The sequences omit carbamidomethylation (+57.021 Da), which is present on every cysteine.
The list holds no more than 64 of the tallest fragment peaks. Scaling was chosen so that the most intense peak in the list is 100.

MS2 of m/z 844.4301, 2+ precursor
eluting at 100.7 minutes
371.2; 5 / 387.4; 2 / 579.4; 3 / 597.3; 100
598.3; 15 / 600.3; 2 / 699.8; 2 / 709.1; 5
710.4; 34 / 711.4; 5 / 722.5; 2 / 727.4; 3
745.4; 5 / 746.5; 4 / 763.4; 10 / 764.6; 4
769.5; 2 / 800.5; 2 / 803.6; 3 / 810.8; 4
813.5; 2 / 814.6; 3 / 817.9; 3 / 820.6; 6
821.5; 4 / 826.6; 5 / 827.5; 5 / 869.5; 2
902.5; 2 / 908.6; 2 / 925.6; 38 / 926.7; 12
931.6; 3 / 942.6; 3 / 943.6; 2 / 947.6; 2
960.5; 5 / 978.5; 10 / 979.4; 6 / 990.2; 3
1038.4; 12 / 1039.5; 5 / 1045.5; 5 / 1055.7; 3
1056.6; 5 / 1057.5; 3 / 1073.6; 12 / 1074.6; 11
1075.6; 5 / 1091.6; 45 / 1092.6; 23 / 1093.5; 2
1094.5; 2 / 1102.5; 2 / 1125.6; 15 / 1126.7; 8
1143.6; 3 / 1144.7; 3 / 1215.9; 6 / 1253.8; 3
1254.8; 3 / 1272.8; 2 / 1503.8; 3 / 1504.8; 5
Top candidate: GDVYQSLSQLPESVR[Label:13C(6)15N(4)] (confidence 0.99)
Chemical formula: C66[13C]6H116N16[15N]4O26 | Error: +0.2 ppm | Matched intensity: 73% | Bond coverage: 8 of 14 | Protein's organism: Staphylococcus aureus
Ion assignments: y3 371.2; y5 597.3; y6 710.4; y8 925.6; y9 1038.4; y10 1125.6; y11 1253.8; b7 763.4; b9 978.5; b10 1091.6; b14 1503.8; b7-H2O 745.4; b9-H2O 960.5; b10-H2O 1073.6; y5 M+1 598.3; y6 M+1 711.4; b7 M+1 764.6; y8 M+1 926.7; b9 M+1 979.4; y9 M+1 1039.5; b10 M+1 1092.6; y10 M+1 1126.7

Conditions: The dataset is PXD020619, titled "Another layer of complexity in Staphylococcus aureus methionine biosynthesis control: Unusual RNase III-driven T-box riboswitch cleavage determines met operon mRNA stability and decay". Sample organism: Staphylococcus aureus subsp. aureus str. Newman. Proteins were cut into peptides with trypsin. Precursor fragmentation: CID. MS2 resolution: low (0.5 m/z tolerance).